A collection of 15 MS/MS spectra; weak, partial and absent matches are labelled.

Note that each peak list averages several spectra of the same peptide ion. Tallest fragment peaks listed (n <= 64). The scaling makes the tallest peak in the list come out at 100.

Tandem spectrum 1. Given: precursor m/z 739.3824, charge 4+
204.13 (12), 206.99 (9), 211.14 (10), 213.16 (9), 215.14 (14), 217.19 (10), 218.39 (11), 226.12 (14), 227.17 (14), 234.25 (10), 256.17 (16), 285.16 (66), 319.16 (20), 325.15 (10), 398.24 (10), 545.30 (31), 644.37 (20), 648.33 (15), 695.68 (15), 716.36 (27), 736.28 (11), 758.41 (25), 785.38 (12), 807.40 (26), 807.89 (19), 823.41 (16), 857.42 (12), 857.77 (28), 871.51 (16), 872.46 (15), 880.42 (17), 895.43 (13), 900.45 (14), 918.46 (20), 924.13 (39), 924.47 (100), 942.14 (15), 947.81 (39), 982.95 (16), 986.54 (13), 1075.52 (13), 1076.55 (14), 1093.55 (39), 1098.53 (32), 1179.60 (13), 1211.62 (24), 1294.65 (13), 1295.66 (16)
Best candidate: LAAEQGRLEEIIQAHDGHN[Deamidated]LNVQLER - possible, 55% / LAAEQ[Deamidated]GRLEEIIQAHDGHNLNVQLER - unlikely, 30%
The site of the modification is ambiguous.
Protein: Energy-dependent translational throttle protein EttA (ettA, P0A9W3)
Fragment ions for the leading candidate: 545.30 (y4) | 644.37 (y5) | 758.41 (y6) | 871.51 (y7) | 986.54 (y8) | 1295.66 (y11) | 648.33 (y11 2+) | 857.42 (y22 3+) | 900.45 (y23 3+) | 924.13 (y24 3+) | 947.81 (y25 3+) | 256.17 (b3) | 807.40 (y14-H2O 2+) | 807.89 (y14-NH3 2+) | 857.77 (y22 3+ iso1) | 924.47 (y24 3+ iso1)

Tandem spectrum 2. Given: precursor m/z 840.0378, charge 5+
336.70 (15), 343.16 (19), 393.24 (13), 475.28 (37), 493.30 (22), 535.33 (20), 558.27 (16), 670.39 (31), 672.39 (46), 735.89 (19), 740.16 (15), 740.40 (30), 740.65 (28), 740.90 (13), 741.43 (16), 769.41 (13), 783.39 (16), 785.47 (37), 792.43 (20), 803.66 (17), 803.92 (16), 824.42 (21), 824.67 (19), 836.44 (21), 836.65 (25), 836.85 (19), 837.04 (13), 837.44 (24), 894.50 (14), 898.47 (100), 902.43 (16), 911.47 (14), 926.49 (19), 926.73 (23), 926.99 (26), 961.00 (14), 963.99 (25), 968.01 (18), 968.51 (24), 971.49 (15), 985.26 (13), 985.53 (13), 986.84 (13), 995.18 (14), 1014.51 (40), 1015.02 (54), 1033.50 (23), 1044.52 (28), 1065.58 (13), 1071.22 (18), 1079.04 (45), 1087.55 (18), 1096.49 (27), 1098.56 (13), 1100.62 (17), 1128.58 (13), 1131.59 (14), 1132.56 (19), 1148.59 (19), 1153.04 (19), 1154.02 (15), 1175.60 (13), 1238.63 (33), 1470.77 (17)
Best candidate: LGGKHPTFVEGDIRN[Deamidated]EALMTEILHDHAIDTVIHFAGLK - probable, 90%
Calculated mass: 4195.1524 Da | Protein: UDP-glucose 4-epimerase (galE, P09147)
Fragment ions: 535.33 (y5) | 672.39 (y6) | 336.70 (y6 2+) | 785.47 (y7) | 393.24 (y7 2+) | 1100.62 (y10) | 837.44 (y15 2+) | 1065.58 (y19 2+) | 493.30 (b5) | 1238.63 (b12) | 968.51 (b18 2+) | 971.49 (b26 3+) | 995.18 (b27 3+) | 1071.22 (b29 3+) | 1175.60 (b32 3+) | 1470.77 (y26-H2O 2+) | 475.28 (b5-H2O) | 836.44 (parent-H2O 5+) | 836.65 (parent-NH3 5+) | 836.85 (parent-NH3 5+ iso1) | 837.04 (parent-NH3 5+ iso2)

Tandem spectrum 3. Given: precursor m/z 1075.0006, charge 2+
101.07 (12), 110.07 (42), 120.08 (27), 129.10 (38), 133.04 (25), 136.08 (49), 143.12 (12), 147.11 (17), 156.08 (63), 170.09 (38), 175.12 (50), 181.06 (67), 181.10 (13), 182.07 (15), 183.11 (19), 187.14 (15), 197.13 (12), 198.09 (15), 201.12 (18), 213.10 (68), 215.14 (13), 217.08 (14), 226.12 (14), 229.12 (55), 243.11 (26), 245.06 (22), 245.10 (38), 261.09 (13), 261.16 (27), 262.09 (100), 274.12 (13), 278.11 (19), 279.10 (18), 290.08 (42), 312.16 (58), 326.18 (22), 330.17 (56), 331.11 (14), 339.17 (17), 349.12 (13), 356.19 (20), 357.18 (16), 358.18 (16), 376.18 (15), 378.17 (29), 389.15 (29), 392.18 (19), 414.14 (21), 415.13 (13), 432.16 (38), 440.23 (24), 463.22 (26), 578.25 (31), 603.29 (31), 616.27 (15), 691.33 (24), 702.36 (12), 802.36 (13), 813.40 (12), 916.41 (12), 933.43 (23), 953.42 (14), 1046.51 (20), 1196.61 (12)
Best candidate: LDTLC[Carbamidomethyl]ELN[Deamidated]VMEQVYNLGH - probable, 90%
Calculated mass: 2147.9867 Da | Protein: Carbonic anhydrase 2 (can, P61517)
Fragment ions: 156.08 (y1) | 213.10 (y2) | 326.18 (y3) | 440.23 (y4) | 702.36 (y6) | 229.12 (b2) | 330.17 (b3) | 603.29 (b5) | 813.40 (y7-NH3) | 312.16 (b3-H2O) | 201.12 (a2) | 339.17 (int EQV-H2O) | 357.18 (int EQV) | 389.15 (int MEQ) | 101.07 (immonium Q) | 110.07 (immonium H) | 133.04 (immonium C(cam)) | 136.08 (immonium Y)
Probable co-eluting peptide: NM[Oxidation]STYVDYIINQIDSDNK (2+, m/z 1074.99): 147.11 (y1) | 261.16 (y2) | 262.09 (b2) | 349.12 (b3) | 376.18 (y3) | 463.22 (y4) | 578.25 (y5) | 691.33 (y6) | 933.43 (y8) | 1046.51 (y9)

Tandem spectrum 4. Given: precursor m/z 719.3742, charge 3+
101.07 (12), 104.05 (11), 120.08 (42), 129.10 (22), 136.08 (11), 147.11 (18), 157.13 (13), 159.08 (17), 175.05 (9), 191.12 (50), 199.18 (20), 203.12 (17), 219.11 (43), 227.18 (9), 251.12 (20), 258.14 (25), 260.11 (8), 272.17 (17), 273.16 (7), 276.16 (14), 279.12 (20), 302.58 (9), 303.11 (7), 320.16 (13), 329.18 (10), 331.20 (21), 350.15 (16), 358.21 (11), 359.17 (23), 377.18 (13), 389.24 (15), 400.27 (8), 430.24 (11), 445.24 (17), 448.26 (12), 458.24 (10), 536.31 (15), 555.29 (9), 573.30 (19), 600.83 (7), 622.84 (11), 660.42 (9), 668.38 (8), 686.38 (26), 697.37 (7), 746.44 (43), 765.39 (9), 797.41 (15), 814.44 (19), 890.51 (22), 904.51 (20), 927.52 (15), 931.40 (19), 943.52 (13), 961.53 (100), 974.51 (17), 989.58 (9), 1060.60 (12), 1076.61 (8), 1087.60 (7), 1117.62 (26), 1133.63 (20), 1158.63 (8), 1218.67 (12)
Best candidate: LIGSDDQ[Deamidated]SDIALLQIQNPSK - probable, 90%
Calculated mass: 2155.1008 Da | Protein: Periplasmic pH-dependent serine endoprotease DegQ (degQ, P39099)
Fragment ions: 147.11 (y1) | 331.20 (y3) | 445.24 (y4) | 573.30 (y5) | 686.38 (y6) | 814.44 (y7) | 927.52 (y8) | 227.18 (b2) | 129.10 (y1-H2O) | 555.29 (y5-H2O) | 668.38 (y6-H2O) | 797.41 (y7-NH3) | 199.18 (a2) | 101.07 (immonium Q)

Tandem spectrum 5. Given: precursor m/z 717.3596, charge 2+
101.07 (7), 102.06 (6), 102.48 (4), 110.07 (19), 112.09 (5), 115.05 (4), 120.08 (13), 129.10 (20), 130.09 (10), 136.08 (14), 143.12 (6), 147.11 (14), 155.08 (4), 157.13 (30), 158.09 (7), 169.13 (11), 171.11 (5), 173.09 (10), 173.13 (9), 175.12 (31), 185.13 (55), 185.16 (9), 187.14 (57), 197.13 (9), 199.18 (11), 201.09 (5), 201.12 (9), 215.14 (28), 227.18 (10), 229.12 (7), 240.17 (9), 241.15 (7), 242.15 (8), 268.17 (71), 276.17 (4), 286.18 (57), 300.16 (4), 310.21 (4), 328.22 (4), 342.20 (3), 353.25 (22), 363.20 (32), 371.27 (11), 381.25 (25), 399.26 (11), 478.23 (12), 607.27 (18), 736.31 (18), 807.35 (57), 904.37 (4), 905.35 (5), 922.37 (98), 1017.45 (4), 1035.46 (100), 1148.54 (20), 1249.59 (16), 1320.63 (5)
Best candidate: LATIIDAEEDSTR - confident, 99%
Calculated mass: 1432.7046 Da | Protein: Enterobactin synthase component F (entF, P11454)
Fragment ions: 175.12 (y1) | 276.17 (y2) | 363.20 (y3) | 478.23 (y4) | 607.27 (y5) | 736.31 (y6) | 807.35 (y7) | 922.37 (y8) | 1035.46 (y9) | 1148.54 (y10) | 1249.59 (y11) | 1320.63 (y12) | 185.13 (b2) | 286.18 (b3) | 399.26 (b4) | 158.09 (y1-NH3) | 904.37 (y8-H2O) | 905.35 (y8-NH3) | 1017.45 (y9-H2O) | 268.17 (b3-H2O) | 381.25 (b4-H2O) | 157.13 (a2) | 371.27 (a4) | 155.08 (int AT-H2O) | 173.09 (int AT) | 187.14 (int TI-CO) | 197.13 (int TI-H2O) | 199.18 (int II-CO) | 201.09 (int AE) | 201.12 (int ID-CO) | 215.14 (int TI) | 227.18 (int II) | 229.12 (int ID) | 300.16 (int IDA) | 310.21 (int TII-H2O) | 328.22 (int TII) | 342.20 (int IID) | 102.06 (immonium E) | 112.09 (immonium R-NH3)

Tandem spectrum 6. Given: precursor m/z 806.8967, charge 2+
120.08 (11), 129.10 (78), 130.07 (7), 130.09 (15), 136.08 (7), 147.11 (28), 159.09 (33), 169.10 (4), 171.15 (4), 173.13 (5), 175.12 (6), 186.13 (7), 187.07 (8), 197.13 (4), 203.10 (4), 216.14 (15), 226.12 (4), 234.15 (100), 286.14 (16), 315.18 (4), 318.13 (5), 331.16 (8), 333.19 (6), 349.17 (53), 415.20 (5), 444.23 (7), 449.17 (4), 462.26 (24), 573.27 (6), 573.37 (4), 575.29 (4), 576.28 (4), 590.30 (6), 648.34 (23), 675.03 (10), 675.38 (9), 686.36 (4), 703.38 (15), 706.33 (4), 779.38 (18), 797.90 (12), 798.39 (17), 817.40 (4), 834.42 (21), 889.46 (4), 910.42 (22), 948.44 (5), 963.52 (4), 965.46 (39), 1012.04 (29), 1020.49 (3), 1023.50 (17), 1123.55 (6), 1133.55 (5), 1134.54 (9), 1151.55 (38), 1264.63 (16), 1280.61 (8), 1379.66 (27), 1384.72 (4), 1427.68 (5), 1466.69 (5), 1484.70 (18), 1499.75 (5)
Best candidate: KGFEQLMMWIDSK - confident, 99%
Calculated mass: 1611.7789 Da
Fragment ions: 147.11 (y1) | 234.15 (y2) | 349.17 (y3) | 462.26 (y4) | 648.34 (y5) | 779.38 (y6) | 910.42 (y7) | 1023.50 (y8) | 1280.61 (y10) | 1427.68 (y11) | 1484.70 (y12) | 186.13 (b2) | 333.19 (b3) | 590.30 (b5) | 703.38 (b6) | 834.42 (b7) | 965.46 (b8) | 1151.55 (b9) | 576.28 (b9 2+) | 1264.63 (b10) | 1379.66 (b11) | 1466.69 (b12) | 129.10 (y1-H2O) | 130.09 (y1-NH3) | 216.14 (y2-H2O) | 331.16 (y3-H2O) | 169.10 (b2-NH3) | 315.18 (b3-H2O) | 444.23 (b4-H2O) | 573.27 (b5-NH3) | 686.36 (b6-NH3) | 817.40 (b7-NH3) | 948.44 (b8-NH3) | 675.38 (a6) | 1123.55 (a9) | 797.90 (parent-H2O 2+) | 798.39 (parent-NH3 2+) | 318.13 (int MW) | 415.20 (int WID) | 449.17 (int MMW) | 120.08 (immonium F) | 159.09 (immonium W)

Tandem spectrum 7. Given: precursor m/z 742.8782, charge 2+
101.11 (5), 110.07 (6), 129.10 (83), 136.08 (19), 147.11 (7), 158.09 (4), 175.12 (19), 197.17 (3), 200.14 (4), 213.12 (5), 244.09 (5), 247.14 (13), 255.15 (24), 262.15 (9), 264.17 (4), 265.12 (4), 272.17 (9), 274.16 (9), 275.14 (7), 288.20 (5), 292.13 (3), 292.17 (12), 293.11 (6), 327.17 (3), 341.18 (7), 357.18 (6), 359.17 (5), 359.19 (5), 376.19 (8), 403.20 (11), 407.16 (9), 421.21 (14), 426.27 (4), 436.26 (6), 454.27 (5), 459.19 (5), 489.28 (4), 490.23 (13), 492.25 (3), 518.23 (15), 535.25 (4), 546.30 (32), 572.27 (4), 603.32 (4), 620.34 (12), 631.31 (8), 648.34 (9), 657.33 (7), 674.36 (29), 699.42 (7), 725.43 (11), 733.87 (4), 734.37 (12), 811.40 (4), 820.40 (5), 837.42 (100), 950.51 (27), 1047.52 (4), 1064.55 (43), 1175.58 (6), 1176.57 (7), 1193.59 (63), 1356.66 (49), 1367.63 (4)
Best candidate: KYENIYQGLNSR - confident, 99%
Calculated mass: 1483.7419 Da
Fragment ions: 175.12 (y1) | 262.15 (y2) | 376.19 (y3) | 489.28 (y4) | 546.30 (y5) | 674.36 (y6) | 837.42 (y7) | 950.51 (y8) | 1064.55 (y9) | 1193.59 (y10) | 1356.66 (y11) | 292.17 (b2) | 421.21 (b3) | 535.25 (b4) | 648.34 (b5) | 811.40 (b6) | 158.09 (y1-NH3) | 359.17 (y3-NH3) | 657.33 (y6-NH3) | 820.40 (y7-NH3) | 1047.52 (y9-NH3) | 1175.58 (y10-H2O) | 1176.57 (y10-NH3) | 274.16 (b2-H2O) | 275.14 (b2-NH3) | 403.20 (b3-H2O) | 518.23 (b4-NH3) | 631.31 (b5-NH3) | 490.23 (b8-NH3 2+) | 101.11 (a1) | 264.17 (a2) | 620.34 (a5) | 733.87 (parent-H2O 2+) | 734.37 (parent-NH3 2+) | 244.09 (int EN) | 265.12 (int YE-CO) | 292.13 (int YQ) | 293.11 (int YE) | 357.18 (int ENI) | 407.16 (int YEN) | 136.08 (immonium Y)

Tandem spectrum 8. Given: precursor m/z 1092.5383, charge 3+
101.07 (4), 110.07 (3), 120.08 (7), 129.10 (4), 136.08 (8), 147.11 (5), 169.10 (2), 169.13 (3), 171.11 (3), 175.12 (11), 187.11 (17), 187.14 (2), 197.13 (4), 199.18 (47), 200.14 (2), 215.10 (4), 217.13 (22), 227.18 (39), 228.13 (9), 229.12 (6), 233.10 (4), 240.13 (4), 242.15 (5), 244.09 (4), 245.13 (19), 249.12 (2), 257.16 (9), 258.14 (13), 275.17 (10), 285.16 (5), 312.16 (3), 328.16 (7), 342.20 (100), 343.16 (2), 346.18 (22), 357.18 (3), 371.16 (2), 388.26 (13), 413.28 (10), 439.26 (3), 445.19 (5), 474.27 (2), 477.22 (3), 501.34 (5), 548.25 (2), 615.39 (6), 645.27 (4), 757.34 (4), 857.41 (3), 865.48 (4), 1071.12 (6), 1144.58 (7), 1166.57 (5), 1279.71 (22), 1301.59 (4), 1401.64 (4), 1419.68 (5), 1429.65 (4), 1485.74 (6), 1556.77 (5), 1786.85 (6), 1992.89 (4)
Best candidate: LLDVPFTMADATTLTEAGYVGEDVENIIQK with a sodium ion in place of a proton (+21.982 Da); the site is not settled - probable, 90%
Protein: ATP-dependent Clp protease ATP-binding subunit ClpX (clpX, P0A6H1)
Fragment ions: 147.11 (y1) | 275.17 (y2) | 388.26 (y3) | 501.34 (y4) | 615.39 (y5) | 865.48 (y7) | 1166.57 (y10) | 1485.74 (y13) | 1556.77 (y14) | 1786.85 (y16) | 227.18 (b2) | 342.20 (b3) | 129.10 (y1-H2O) | 257.16 (y2-H2O) | 258.14 (y2-NH3) | 199.18 (a2) | 169.13 (int VP-CO) | 187.11 (int DV-CO) | 197.13 (int VP) | 200.14 (int NI-CO) | 215.10 (int DV) | 217.13 (int PF-CO) | 228.13 (int NI) | 229.12 (int LD) | 233.10 (int TM) | 242.15 (int IQ) | 245.13 (int PF) | 249.12 (int FT) | 312.16 (int DVP) | 328.16 (int PFT-H2O) | 346.18 (int PFT) | 477.22 (int PFTM) | 548.25 (int PFTMA) | 101.07 (immonium Q) | 120.08 (immonium F) | 136.08 (immonium Y)

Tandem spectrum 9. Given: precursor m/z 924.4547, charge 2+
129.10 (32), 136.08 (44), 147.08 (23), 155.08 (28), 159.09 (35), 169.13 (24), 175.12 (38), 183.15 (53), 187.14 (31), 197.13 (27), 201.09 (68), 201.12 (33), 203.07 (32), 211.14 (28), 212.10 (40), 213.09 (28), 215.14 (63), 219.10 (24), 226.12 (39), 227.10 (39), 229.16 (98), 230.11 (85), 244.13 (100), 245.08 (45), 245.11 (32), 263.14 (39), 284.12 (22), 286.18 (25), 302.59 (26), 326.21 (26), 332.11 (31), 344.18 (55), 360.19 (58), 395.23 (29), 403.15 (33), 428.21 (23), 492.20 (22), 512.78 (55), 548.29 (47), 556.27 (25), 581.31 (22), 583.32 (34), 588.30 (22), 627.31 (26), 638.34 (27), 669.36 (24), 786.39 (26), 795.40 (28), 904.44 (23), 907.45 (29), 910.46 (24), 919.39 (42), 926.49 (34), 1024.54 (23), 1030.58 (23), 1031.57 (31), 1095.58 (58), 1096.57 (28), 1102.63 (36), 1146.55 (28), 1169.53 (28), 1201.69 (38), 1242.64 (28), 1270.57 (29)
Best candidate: LGGAQEIAN[Deamidated]AVAFLASDEA - probable, 90%
Calculated mass: 1846.8949 Da | Protein: 3-oxoacyl-[acyl-carrier-protein] reductase FabG (fabG, P0AEK2)
Fragment ions: 219.10 (y2) | 492.20 (y5) | 556.27 (b6) | 669.36 (b7) | 1096.57 (b12) | 201.09 (y2-H2O) | 403.15 (y4-H2O) | 904.44 (y9-H2O)

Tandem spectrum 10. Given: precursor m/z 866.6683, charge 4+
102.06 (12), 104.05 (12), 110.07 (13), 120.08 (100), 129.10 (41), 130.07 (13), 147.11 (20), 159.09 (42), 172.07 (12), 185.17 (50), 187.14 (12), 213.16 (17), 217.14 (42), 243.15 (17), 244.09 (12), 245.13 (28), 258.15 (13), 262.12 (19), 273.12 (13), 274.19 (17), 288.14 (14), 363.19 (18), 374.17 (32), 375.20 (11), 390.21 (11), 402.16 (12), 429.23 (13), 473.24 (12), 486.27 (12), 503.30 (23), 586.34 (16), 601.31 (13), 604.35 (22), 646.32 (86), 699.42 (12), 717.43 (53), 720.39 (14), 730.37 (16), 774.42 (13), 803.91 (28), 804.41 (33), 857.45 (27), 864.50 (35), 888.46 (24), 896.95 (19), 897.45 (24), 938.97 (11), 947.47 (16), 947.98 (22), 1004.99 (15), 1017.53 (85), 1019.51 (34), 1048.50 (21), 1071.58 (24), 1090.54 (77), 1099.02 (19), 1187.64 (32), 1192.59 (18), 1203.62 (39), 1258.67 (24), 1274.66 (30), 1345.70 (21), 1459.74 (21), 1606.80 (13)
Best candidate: KNFITLFTGN[Deamidated]ETSDTWFN[Deamidated]AAIAMNKPWSEK - confident, 98%
Calculated mass: 3462.6442 Da | Protein: RNA polymerase sigma factor RpoD (rpoD, P00579)
Fragment ions: 147.11 (y1) | 363.19 (y3) | 646.32 (y5) | 774.42 (y6) | 888.46 (y7) | 1019.51 (y8) | 1090.54 (y9) | 1203.62 (y10) | 1274.66 (y11) | 1345.70 (y12) | 243.15 (b2) | 390.21 (b3) | 503.30 (b4) | 604.35 (b5) | 717.43 (b6) | 864.50 (b7) | 129.10 (y1-H2O) | 258.15 (y2-H2O) | 486.27 (b4-NH3) | 586.34 (b5-H2O) | 699.42 (b6-H2O) | 262.12 (int NF) | 288.14 (int TW) | 375.20 (int NFI) | 102.06 (immonium E) | 104.05 (immonium M) | 120.08 (immonium F) | 159.09 (immonium W)

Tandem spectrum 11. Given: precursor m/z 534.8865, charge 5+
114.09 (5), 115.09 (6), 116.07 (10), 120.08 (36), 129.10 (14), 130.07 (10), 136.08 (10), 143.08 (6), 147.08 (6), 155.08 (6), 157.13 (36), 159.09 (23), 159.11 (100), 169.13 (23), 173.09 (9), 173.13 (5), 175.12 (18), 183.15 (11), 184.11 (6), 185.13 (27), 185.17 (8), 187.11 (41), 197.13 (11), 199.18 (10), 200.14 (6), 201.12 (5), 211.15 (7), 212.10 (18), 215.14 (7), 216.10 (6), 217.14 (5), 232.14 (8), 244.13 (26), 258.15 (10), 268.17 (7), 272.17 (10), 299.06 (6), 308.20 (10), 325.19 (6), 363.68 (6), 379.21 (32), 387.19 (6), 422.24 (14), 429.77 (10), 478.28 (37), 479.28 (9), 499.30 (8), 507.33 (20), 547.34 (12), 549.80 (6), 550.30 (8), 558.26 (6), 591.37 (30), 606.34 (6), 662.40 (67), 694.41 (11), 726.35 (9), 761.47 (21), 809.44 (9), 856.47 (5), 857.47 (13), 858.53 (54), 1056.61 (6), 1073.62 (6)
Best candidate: LDPREC[Carbamidomethyl]GLKSVAEAANTPVALVFGR - probable, 90%
Calculated mass: 2669.3959 Da | Protein: tRNA (cytidine/uridine-2'-O-)-methyltransferase TrmJ (trmJ, P0AE01)
Fragment ions: 175.12 (y1) | 232.14 (y2) | 379.21 (y3) | 478.28 (y4) | 591.37 (y5) | 662.40 (y6) | 761.47 (y7) | 858.53 (y8) | 429.77 (y8 2+) | 1073.62 (y10) | 201.12 (a2) | 258.15 (int SVA) | 268.17 (int PVA) | 387.19 (int SVAE) | 120.08 (immonium F) | 479.28 (y4 iso1)

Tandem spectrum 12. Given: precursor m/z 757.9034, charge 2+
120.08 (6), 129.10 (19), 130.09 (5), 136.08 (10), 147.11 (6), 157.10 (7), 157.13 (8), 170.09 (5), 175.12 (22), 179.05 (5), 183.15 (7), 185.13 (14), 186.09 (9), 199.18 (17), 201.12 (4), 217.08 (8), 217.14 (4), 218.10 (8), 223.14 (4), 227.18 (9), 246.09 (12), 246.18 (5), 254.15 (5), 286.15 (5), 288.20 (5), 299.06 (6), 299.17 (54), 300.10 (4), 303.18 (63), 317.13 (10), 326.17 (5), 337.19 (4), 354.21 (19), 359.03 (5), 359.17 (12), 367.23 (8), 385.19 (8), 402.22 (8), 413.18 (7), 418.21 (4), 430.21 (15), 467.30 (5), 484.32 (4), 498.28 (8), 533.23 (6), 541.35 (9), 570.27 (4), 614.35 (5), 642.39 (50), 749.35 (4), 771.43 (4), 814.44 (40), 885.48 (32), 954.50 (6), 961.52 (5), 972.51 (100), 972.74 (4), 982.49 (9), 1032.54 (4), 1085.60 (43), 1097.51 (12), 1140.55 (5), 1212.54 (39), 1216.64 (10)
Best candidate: LANMLSAGDTGPVLR - confident, 99%
Calculated mass: 1513.7923 Da | Protein: Respiratory nitrate reductase 2 beta chain (narY, P19318)
Fragment ions: 175.12 (y1) | 288.20 (y2) | 484.32 (y4) | 541.35 (y5) | 642.39 (y6) | 814.44 (y8) | 885.48 (y9) | 972.51 (y10) | 1085.60 (y11) | 1216.64 (y12) | 185.13 (b2) | 299.17 (b3) | 430.21 (b4) | 467.30 (y4-NH3) | 954.50 (y10-H2O) | 413.18 (b4-NH3) | 157.13 (a2) | 402.22 (a4) | 186.09 (int AN) | 201.12 (int LS) | 217.08 (int DT) | 218.10 (int NM-CO) | 246.09 (int NM) | 254.15 (int GPV) | 317.13 (int ANM) | 359.17 (int NML) | 367.23 (int GPVL)

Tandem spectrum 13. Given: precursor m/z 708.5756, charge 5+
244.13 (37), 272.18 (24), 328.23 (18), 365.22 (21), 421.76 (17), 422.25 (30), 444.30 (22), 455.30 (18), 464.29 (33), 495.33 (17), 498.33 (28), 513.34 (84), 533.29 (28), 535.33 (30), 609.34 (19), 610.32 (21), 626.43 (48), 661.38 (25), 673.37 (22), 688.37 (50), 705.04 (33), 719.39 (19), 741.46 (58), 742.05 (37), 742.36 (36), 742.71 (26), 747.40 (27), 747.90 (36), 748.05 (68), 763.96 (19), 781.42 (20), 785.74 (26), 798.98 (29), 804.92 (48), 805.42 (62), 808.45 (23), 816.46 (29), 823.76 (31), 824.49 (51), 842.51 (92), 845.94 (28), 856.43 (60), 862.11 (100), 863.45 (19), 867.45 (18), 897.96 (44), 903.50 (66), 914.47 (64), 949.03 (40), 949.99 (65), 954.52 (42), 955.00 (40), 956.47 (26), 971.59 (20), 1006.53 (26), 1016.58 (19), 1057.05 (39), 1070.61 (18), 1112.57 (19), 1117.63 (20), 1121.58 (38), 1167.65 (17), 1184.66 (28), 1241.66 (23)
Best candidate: KLASLIDTIDNIETLAHETDVETLSKEDLVGR - confident, 99%
Calculated mass: 3537.8414 Da
Fragment ions: 444.30 (y4) | 688.37 (y6) | 816.46 (y7) | 903.50 (y8) | 1016.58 (y9) | 1117.63 (y10) | 673.37 (y12 2+) | 781.42 (y14 2+) | 845.94 (y15 2+) | 914.47 (y16 2+) | 949.99 (y17 2+) | 1006.53 (y18 2+) | 1057.05 (y19 2+) | 705.04 (y19 3+) | 1121.58 (y20 2+) | 748.05 (y20 3+) | 785.74 (y21 3+) | 823.76 (y22 3+) | 862.11 (y23 3+) | 513.34 (b5) | 626.43 (b6) | 741.46 (b7) | 842.51 (b8) | 421.76 (b8 2+) | 1070.61 (b10) | 1184.66 (b11) | 1112.57 (y20-H2O 2+) | 495.33 (b5-H2O) | 824.49 (b8-H2O)

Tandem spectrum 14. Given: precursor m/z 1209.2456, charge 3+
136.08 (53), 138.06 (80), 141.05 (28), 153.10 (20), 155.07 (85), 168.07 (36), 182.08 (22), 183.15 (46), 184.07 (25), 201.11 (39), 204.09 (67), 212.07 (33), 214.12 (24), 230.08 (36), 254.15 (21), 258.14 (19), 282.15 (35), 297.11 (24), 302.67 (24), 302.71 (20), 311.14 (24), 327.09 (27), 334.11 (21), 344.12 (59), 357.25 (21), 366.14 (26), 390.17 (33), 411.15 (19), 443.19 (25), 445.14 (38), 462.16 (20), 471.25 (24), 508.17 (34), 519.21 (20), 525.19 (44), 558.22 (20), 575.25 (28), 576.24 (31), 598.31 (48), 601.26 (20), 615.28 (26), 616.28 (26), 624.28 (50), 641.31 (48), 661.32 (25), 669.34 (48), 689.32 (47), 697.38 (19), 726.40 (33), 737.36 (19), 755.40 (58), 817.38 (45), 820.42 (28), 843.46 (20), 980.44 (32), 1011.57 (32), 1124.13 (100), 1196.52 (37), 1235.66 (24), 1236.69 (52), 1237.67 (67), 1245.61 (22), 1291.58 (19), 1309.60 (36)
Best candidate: LEM[Oxidation]EGLQYSEIPMLAGGNLPLMQQALSAVNNDY - probable, 90%
Calculated mass: 3624.7150 Da | Protein: Penicillin-binding protein activator LpoA (lpoA, P45464)
Fragment ions: 182.08 (y1) | 297.11 (y2) | 411.15 (y3) | 525.19 (y4) | 624.28 (y5) | 390.17 (b3) | 519.21 (b4) | 576.24 (b5) | 689.32 (b6) | 817.38 (b7) | 980.44 (b8) | 1196.52 (b10) | 1309.60 (b11) | 508.17 (y4-NH3) | 558.22 (b5-H2O) | 1245.61 (b11-CH4SO) | 1291.58 (b11-H2O) | 661.32 (a6) | 258.14 (int SAV) | 334.11 (int M[Oxidation]EG) | 344.12 (int NND) | 443.19 (int VNND) | 598.31 (int PLMQQ) | 669.34 (int PLMQQA) | 136.08 (immonium Y)

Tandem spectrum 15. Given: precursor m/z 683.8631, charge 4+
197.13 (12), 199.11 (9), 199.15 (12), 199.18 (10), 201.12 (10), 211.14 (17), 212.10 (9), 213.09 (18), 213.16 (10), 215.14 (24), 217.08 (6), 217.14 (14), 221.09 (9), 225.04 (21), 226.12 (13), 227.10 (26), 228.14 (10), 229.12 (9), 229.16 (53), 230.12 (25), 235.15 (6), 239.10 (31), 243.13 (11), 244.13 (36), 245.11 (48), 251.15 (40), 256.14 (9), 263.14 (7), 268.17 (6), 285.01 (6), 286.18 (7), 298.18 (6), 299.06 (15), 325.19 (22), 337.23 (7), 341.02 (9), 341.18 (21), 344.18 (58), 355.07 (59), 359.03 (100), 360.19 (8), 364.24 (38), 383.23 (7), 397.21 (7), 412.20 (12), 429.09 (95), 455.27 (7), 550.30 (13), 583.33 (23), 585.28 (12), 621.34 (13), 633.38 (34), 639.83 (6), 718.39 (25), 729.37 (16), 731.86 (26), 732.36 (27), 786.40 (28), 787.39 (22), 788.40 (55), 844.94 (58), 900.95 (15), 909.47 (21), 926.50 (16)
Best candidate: LHLPTAPWQLLADRSEWPAVFER - probable, 90%
Calculated mass: 2731.4235 Da
Fragment ions: 226.12 (y3 2+) | 550.30 (y4) | 621.34 (y5) | 718.39 (y6) | 731.86 (y12 2+) | 788.40 (y13 2+) | 844.94 (y14 2+) | 251.15 (b2) | 364.24 (b3) | 633.38 (b6) | 268.17 (int PAV) | 383.23 (int LPTA) | 412.20 (int PWQ) | 732.36 (y12 2+ iso1)

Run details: Derived from Escherichia coli. Fragmentation method: HCD.